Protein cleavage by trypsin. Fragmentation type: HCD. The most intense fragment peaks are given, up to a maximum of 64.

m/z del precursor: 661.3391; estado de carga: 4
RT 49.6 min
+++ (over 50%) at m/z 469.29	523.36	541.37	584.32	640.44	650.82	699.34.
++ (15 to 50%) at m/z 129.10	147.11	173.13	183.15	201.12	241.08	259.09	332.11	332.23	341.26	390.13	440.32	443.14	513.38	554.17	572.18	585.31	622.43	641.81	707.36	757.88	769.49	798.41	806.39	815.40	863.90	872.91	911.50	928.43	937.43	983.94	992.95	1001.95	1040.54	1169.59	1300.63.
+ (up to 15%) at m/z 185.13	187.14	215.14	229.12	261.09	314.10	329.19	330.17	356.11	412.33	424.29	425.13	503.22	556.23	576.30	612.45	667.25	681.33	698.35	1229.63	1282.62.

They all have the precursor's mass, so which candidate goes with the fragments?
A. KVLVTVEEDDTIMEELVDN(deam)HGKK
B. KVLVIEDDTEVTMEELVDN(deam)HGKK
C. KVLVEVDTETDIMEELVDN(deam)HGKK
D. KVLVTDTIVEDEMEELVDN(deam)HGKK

Best fit: A
Matched ions (b and y): 23 for A, 14 for B, 16 for C and 14 for D.

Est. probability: 99%
Peak annotations:
mz,ion
469.29,y4
541.37,b5
640.44,b6
523.36,b5-18
650.82,y11^2+
584.32,y5
699.34,y6
440.32,b4
872.91,y15^2+
937.43,y16^2+
769.49,b7
798.41,y7
1001.95,y17^2+
129.10,y1-18
1300.63,y11
707.36,y12^2+
1169.59,y10
911.50,y8
992.95,y17-18^2+
928.43,y16-18^2+
757.88,y13^2+
641.81,y11-18^2+
815.40,y14^2+
1040.54,y9
332.23,y3
622.43,b6-18
241.08,internal EE-18
201.12,internal VT
173.13,internal VT-28
341.26,b3
259.09,internal EE
390.13,internal MEE
863.90,y15-18^2+
332.11,internal DDT
147.11,y1
513.38,a5
806.39,y14-18^2+
261.09,internal ME
698.35,y12-18^2+
229.12,internal VE
330.17,internal TVE
412.33,a4
681.33,y6-18
187.14,internal TI-28
314.10,internal DDT-18
503.22,internal IMEE
576.30,y10-18^2+
612.45,a6
1282.62,y11-18
1229.63,b11
215.14,internal TI